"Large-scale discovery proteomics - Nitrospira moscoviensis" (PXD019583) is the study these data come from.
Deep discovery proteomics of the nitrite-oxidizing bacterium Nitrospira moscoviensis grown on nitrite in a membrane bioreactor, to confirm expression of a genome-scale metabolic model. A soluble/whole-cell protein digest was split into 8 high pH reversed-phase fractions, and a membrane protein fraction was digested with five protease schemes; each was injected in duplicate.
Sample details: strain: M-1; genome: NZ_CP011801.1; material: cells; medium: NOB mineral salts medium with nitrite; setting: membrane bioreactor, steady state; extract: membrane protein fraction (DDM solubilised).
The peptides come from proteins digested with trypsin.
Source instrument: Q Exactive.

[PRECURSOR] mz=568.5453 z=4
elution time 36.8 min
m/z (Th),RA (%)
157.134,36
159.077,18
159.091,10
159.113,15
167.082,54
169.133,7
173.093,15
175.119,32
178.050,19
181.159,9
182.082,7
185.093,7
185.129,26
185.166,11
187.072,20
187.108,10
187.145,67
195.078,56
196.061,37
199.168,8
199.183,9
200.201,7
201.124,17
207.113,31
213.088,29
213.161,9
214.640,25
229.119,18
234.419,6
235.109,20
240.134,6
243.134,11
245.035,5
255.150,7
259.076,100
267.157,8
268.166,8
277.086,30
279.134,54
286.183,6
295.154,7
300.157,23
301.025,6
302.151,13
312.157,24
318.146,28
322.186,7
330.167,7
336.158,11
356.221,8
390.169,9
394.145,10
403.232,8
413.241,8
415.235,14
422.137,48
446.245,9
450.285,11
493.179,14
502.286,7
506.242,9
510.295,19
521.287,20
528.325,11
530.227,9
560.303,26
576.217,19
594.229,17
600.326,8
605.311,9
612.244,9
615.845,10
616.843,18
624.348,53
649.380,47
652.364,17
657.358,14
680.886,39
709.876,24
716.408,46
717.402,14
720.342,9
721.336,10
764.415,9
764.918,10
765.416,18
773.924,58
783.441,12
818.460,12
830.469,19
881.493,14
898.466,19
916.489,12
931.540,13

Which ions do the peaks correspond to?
{"y3+ +FRK": 450.285, "y5+ +AQ": 649.380, "y6+ +D": 764.415, "y8++ +RV": 510.295, "y10++ +ID": 624.348, "y11++ +L": 680.886, "y12++ +A": 716.408, "y13++ +D": 773.924, "y14++ +I": 830.469, "y16++ +AT": 916.489, "b2+ +EM(ox)": 277.086, "b5+ +YAT": 612.244, "y2-NH3+": 286.183, "y10-NH3++": 615.845, "y13-H2O++": 764.918, "y13-NH3++": 765.416, "b2-CH4SO+": 213.088, "b2-H2O+": 259.076, "b3-H2O+": 422.137, "b4-H2O+": 493.179, "b5-H2O+": 594.229, "internal-IDA": 300.157, "internal-TID-H2O": 312.157, "internal-YAT-H2O": 318.146, "internal-TID": 330.167, "internal-YAT": 336.158, "internal-IDAL": 413.241}

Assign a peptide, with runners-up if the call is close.
EM(ox)YATIDALIDRVDAQFRK
Probability: 0.99